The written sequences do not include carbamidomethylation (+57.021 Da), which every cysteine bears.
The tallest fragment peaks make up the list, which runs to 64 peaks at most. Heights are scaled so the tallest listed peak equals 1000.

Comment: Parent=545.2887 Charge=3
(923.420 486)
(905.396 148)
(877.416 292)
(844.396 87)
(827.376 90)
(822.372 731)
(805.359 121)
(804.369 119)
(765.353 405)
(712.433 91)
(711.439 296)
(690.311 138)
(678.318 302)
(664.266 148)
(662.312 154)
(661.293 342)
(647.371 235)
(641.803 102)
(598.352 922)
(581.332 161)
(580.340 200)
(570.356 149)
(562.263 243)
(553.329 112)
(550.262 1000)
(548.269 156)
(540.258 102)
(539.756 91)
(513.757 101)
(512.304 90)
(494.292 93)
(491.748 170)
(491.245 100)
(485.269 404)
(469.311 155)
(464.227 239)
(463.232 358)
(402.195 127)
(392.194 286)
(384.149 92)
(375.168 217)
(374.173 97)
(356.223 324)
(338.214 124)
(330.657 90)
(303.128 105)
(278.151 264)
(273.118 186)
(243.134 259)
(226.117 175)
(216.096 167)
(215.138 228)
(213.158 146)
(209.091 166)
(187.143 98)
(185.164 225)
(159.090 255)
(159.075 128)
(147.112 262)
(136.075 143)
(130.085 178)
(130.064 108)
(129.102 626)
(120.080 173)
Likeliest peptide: NKLELLTGSQSANMK (prob. 99%)
Mods: none | Elemental formula: C68H120N20O24S | Calculated mass: 1632.8505 Da | Matched intensity: 67% | Bonds covered: 12 of 14 | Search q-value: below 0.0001 | Protein: TBCB (MEDL_68727, A0A8S3VQ39) | Species: Mytilus edulis | Precursor neutral mass: 1632.844 Da | Stretches of unproven order: N1-L3
Matched peaks:
129.102,y1-H2O
130.085,y1-NH3
147.112,y1
159.075,internal TG
187.143,internal LT-CO
215.138,internal LT
216.096,internal SQ
226.117,b2-NH3
243.134,internal LE
273.118,internal GSQ
278.151,y2
303.128,internal SQS
330.657,y6-H2O^2
338.214,b3-H2O
356.223,b3
374.173,y7-H2O^2
375.168,y3-NH3
392.194,y3
463.232,y4
485.269,b4
550.262,y5
570.356,a5
580.340,b5-H2O
581.332,b5-NH3
598.352,b5
661.293,y6-NH3
678.318,y6
711.439,b6
765.353,y7
804.369,y8-H2O
822.372,y8
923.420,y9

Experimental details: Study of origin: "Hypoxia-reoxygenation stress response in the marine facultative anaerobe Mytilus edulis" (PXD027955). The material is from Mytilus edulis. Experimental condition: material: digestive gland mitochondria; extract: phosphoprotein enrichment; treatment: normoxic control. Peptides were produced with trypsin as the protease. The mass spectrometer used for acquisition was Q Exactive.